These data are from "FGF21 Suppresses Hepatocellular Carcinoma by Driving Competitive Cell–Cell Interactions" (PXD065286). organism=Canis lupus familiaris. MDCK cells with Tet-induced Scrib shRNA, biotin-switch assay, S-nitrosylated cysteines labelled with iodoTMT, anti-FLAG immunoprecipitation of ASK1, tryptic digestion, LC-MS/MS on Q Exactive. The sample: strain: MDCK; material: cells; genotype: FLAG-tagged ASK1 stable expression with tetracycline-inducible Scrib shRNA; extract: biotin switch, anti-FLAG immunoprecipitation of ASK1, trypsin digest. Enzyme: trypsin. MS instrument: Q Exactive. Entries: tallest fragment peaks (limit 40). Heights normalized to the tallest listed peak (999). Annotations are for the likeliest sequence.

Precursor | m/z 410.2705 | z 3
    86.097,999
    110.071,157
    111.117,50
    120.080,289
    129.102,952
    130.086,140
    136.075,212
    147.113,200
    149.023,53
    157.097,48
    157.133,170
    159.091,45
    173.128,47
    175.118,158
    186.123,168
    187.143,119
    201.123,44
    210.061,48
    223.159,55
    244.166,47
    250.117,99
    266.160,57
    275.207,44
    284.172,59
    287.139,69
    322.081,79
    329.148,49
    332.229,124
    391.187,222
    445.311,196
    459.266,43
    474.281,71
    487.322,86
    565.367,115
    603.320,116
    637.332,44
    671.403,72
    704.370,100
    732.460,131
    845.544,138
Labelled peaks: 147.11 [y1] | 275.21 [y2] | 332.23 [y3] | 445.31 [y4] | 223.16 [y4^2] | 732.46 [y7] | 845.54 [y8] | 487.32 [y9^2] | 565.37 [y11^2] | 157.10 [b2] | 671.40 [b7] | 130.09 [y1-NH3] | 129.10 [a2] | 173.13 [int(LS-CO)] | 186.12 [int(GK)] | 201.12 [int(LS)] | 86.10 [Imm-L/I]
Putative IDs: {"VGVKLSSLLGKK": "very high"}
Modifications: none; Chemical formula: C56H105N15O15; Calculated monoisotopic mass: 1227.7915 Da; Error: -1.5 ppm; Explained intensity: 60%; Neutral mass: 1227.790 Da